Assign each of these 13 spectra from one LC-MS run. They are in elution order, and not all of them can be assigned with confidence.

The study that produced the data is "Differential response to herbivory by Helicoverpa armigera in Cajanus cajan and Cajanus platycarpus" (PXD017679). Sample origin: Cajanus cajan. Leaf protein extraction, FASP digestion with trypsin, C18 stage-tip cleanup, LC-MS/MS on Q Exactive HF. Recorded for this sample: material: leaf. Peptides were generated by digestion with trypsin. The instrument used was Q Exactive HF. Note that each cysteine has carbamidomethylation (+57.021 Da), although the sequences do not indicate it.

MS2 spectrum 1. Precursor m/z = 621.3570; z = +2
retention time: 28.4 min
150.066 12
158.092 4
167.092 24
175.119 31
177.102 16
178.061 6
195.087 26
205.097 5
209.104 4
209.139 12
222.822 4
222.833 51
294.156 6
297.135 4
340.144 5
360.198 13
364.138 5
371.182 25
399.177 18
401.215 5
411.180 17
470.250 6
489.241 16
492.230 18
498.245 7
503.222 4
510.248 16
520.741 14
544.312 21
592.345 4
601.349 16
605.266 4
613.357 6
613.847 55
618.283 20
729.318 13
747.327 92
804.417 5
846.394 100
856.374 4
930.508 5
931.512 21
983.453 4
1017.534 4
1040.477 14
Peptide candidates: unassigned

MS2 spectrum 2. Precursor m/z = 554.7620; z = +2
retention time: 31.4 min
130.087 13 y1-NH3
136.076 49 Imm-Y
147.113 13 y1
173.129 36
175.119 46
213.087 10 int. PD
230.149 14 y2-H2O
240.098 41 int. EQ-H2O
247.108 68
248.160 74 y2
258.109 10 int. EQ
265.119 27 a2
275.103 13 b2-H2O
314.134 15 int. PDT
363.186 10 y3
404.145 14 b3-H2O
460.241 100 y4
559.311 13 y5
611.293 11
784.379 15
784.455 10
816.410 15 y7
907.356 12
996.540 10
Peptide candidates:
#1 EYEQVPDTK (99%)
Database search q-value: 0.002
From protein: Taxadien-5-alpha-ol O-acetyltransferase (KK1_032023, A0A151RV19)

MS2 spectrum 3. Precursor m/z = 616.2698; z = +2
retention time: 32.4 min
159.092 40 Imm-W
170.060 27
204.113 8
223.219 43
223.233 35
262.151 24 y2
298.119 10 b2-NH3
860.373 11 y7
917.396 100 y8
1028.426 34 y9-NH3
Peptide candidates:
#1 WQGPEEQDSR (90%)
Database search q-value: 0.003

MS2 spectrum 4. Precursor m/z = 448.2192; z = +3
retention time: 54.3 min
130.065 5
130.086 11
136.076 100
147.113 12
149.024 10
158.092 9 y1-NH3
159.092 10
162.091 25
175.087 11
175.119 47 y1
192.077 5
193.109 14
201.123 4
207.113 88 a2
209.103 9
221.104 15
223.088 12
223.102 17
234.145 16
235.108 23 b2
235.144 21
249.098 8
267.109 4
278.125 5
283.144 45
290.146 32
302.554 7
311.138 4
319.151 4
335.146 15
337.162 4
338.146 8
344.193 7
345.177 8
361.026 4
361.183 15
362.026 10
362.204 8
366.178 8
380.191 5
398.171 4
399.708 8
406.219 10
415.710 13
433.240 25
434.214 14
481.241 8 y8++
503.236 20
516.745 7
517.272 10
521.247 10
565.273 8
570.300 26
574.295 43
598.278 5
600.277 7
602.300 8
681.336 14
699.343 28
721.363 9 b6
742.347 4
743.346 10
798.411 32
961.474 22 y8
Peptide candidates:
#1 FSFPEINDAFR (30%)
#2 anything else (70%)

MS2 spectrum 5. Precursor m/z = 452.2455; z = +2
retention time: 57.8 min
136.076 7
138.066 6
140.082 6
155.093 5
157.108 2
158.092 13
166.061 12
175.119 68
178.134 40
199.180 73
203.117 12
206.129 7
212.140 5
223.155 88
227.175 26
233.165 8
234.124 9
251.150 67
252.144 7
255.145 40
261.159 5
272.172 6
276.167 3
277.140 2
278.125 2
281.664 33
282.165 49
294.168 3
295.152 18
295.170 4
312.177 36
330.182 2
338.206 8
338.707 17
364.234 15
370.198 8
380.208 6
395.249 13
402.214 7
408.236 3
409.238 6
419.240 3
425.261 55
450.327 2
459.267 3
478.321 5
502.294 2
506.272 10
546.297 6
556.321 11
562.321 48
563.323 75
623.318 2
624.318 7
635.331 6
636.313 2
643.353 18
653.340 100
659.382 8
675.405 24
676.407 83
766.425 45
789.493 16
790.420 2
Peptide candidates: unidentified

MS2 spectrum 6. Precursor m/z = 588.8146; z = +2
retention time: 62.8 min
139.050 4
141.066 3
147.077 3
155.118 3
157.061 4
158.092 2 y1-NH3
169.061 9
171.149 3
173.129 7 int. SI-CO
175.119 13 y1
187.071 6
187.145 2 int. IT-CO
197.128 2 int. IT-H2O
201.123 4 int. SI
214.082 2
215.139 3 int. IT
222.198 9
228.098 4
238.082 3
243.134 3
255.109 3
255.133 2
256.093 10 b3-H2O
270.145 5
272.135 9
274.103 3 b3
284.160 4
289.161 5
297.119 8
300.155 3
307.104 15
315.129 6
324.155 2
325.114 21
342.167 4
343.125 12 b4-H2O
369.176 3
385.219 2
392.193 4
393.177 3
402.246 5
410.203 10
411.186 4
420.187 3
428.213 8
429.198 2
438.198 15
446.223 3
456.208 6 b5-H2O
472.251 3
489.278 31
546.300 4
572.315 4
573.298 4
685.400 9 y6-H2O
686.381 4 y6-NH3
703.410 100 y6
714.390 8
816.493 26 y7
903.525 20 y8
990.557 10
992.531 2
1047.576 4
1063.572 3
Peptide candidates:
#1 GDTSIVQSITR (60%)
#2 GDSTIVQSITR (15%)
#3 anything else (25%)
The order of two neighbouring residues is in doubt.

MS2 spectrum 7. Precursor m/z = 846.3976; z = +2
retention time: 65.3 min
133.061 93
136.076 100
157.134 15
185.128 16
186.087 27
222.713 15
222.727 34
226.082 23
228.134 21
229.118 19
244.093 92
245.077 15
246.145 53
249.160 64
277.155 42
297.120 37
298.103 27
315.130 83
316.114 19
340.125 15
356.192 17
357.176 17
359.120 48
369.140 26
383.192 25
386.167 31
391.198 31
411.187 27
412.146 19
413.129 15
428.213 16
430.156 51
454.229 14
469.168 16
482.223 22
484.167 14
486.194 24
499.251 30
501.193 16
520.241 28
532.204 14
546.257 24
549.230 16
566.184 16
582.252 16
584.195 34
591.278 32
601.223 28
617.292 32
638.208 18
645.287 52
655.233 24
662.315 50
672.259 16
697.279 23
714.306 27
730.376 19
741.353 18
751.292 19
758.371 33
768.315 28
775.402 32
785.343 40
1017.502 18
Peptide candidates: not identified

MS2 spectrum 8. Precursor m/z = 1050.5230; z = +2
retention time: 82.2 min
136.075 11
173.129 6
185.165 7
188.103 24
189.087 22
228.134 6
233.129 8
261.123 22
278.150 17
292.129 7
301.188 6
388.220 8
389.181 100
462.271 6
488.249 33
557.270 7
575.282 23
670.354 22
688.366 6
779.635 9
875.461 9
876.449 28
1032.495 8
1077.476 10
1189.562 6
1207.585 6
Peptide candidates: no peptide assigned

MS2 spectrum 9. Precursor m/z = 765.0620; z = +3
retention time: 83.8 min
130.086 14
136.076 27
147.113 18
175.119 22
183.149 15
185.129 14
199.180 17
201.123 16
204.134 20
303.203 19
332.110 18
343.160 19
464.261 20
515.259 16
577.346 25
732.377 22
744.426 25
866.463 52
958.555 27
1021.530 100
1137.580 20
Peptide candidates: unidentified

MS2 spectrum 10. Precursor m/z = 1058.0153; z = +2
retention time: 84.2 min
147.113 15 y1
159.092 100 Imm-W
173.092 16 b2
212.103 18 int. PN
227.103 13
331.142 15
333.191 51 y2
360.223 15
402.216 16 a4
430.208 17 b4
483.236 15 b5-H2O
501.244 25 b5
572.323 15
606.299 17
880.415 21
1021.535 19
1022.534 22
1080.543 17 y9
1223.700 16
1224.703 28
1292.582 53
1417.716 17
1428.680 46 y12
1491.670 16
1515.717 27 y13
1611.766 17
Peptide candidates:
#1 TAAWAVSPNHGIVFDDTWK (90%)
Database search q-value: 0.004
From protein: TPR repeat-containing protein At1g05150 family (KK1_002813, A0A151SP00)

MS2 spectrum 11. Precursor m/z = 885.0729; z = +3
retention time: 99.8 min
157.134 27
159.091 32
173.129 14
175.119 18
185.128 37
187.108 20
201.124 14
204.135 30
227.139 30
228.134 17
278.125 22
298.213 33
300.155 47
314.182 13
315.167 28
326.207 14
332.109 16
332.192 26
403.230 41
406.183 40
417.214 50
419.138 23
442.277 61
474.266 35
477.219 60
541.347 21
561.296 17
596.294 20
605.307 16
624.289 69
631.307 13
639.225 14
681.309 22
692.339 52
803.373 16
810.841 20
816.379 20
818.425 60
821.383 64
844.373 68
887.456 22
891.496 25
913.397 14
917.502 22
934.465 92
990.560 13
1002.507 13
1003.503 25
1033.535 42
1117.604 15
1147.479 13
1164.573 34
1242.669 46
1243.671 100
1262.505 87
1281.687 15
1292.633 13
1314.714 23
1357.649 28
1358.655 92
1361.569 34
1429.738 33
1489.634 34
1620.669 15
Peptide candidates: no confident match

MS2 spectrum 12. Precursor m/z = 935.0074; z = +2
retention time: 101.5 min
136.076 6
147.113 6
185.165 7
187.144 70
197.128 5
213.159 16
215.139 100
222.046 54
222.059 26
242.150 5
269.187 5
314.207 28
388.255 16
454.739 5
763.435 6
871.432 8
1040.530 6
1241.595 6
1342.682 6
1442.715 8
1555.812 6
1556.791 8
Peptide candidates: unidentified

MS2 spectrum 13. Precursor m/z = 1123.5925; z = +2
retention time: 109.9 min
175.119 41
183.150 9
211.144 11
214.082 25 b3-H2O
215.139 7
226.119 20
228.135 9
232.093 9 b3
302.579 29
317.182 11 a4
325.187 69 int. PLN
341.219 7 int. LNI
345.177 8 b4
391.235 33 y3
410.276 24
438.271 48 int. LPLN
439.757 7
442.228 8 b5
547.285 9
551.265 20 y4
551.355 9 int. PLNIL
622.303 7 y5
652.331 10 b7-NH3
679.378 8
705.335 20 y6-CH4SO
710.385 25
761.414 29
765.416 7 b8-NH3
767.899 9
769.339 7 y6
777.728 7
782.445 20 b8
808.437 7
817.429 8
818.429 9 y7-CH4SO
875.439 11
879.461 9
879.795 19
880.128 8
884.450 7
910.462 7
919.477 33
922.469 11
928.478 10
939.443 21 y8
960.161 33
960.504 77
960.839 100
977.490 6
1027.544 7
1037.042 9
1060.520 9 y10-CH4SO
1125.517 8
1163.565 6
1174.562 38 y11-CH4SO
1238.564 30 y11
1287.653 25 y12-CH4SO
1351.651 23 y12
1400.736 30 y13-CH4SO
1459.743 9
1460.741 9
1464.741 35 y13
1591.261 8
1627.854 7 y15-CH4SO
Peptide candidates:
#1 SSGLPLNILINNAGIM(ox)ACPFK (99%)
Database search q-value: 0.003
From protein: WW domain-containing oxidoreductase (KK1_007470, A0A151U691)